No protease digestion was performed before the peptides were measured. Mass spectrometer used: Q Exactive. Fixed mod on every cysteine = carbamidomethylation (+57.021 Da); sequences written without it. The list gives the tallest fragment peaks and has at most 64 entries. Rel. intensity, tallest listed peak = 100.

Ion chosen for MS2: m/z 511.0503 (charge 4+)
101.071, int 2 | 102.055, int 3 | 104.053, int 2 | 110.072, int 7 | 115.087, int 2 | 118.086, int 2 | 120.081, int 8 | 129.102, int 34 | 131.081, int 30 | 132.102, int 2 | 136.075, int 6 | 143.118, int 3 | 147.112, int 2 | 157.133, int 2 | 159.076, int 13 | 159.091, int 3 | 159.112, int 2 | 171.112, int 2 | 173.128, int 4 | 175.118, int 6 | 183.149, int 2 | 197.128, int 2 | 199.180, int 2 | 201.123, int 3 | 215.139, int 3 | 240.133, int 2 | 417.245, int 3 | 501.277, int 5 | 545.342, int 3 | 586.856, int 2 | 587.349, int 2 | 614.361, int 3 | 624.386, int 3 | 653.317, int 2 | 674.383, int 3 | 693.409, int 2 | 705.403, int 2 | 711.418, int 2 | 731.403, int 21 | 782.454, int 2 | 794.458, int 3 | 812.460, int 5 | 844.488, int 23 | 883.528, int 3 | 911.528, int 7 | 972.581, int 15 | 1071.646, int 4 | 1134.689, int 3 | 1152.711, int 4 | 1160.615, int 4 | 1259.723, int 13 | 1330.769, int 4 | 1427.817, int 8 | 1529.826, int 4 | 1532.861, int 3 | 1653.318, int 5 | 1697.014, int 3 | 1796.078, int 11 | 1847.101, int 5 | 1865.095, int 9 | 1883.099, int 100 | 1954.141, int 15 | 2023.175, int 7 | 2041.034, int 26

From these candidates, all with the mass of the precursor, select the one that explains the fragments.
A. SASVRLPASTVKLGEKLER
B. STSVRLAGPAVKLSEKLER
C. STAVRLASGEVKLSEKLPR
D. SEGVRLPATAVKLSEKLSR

A = SASVRLPASTVKLGEKLER.

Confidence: 99%
Peak identities: 1883.099 [y17], 131.081 [a2], 844.488 [y7], 731.403 [y6], 1954.141 [y18], 972.581 [y8], 159.076 [b2], 1259.723 [y11], 1796.078 [y16], 1865.095 [y17-H2O], 1427.817 [y13], 175.118 [y1], 501.277 [b5], 1071.646 [y9], 1330.769 [y12], 173.128 [internal-TV-CO], 1697.014 [y15], 545.342 [y4], 417.245 [y3], 201.123 [internal-TV], 143.118 [internal-LG-CO], 102.055 [imm(E)], 674.383 [y5], 614.361 [b6], 711.418 [b7], 705.403 [y13-H2O²⁺], 693.409 [b7-H2O], 586.856 [y10²⁺], 171.112 [internal-LG], 782.454 [b8]